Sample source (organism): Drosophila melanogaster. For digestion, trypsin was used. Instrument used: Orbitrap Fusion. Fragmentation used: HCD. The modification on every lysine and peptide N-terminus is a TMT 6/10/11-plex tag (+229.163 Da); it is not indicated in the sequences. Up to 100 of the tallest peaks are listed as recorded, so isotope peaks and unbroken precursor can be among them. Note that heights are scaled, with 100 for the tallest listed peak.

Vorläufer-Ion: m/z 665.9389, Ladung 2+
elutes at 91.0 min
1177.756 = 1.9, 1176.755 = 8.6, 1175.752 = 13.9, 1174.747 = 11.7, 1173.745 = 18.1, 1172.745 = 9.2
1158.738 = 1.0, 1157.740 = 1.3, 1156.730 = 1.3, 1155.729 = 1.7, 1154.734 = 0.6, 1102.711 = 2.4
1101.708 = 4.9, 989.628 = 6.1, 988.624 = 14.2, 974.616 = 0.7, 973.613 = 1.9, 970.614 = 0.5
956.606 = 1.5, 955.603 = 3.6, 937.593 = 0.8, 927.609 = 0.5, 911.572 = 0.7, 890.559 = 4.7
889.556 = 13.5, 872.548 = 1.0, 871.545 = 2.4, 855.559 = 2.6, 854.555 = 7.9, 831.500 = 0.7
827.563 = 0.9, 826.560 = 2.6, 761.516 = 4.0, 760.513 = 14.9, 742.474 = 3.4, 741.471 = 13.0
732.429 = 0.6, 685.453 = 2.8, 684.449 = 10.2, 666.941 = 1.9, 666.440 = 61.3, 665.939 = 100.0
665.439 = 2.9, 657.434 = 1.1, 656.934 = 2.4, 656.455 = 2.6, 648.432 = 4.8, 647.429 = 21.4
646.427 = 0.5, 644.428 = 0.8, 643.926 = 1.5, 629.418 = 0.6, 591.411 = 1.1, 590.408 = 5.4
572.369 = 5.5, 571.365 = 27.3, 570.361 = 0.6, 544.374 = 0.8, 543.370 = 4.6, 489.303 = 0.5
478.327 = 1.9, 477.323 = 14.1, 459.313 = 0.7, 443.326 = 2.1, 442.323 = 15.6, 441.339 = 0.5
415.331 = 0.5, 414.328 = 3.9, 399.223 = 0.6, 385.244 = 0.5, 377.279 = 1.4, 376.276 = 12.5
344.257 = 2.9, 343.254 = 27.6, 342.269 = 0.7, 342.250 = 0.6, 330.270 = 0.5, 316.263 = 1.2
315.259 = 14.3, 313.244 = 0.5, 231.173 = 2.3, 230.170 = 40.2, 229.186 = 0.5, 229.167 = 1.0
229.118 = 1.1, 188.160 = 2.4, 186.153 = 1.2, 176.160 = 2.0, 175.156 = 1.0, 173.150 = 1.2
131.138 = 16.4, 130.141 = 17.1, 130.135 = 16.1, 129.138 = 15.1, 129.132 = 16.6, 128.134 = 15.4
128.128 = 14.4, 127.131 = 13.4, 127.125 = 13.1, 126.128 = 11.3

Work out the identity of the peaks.
376.276: y1+ +K, 477.323: y2+ +T, 590.408: y3+ +L, 647.429: y4+ +G, 760.513: y5+ +L, 889.556: y6+ +E, 988.624: y7+ +V, 343.254: b1+ +L, 442.323: b2+ +V, 571.365: b3+ +E, 684.449: b4+ +L, 741.471: b5+ +G, 854.555: b6+ +L, 955.603: b7+ +T, 459.313: y2-H2O+, 629.418: y4-H2O+, 871.545: y6-H2O+, 970.614: y7-H2O+, 937.593: b7-H2O+, 315.259: a1+, 414.328: a2+, 543.370: a3+, 656.455: a4+, 826.560: a6+, 927.609: a7+, 656.934: precursor-H2O++, 665.939: precursor++, 229.118: int. VE, 385.244: int. LGLT, 399.223: int. VELG, 230.170: cleaved tag, 126.128: reporter ion, 127.125: reporter ion, 127.131: reporter ion, 128.128: reporter ion, 128.134: reporter ion, 129.132: reporter ion, 129.138: reporter ion, 130.135: reporter ion, 130.141: reporter ion, 131.138: reporter ion, 231.173: cleaved tag isotope, 316.263: a1+ isotope, 344.257: b1+ isotope, 377.279: y1+ isotope, 415.331: a2+ isotope, 443.326: b2+ isotope, 478.327: y2+ isotope, 544.374: a3+ isotope, 572.369: b3+ isotope, 591.411: y3+ isotope, 648.432: y4+ isotope, 657.434: precursor-H2O++ isotope, 666.440: precursor++ isotope, 666.941: precursor++ 2nd isotope, 685.453: b4+ isotope, 742.474: b5+ isotope, 761.516: y5+ isotope, 827.563: a6+ isotope, 855.559: b6+ isotope, 872.548: y6-H2O+ isotope, 890.559: y6+ isotope, 956.606: b7+ isotope, 989.628: y7+ isotope

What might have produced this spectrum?
LVELGLTK - very high

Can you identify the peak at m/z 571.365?
It is b3+ at m/z 571.365: the first 3 residues (LVE), charge 1+.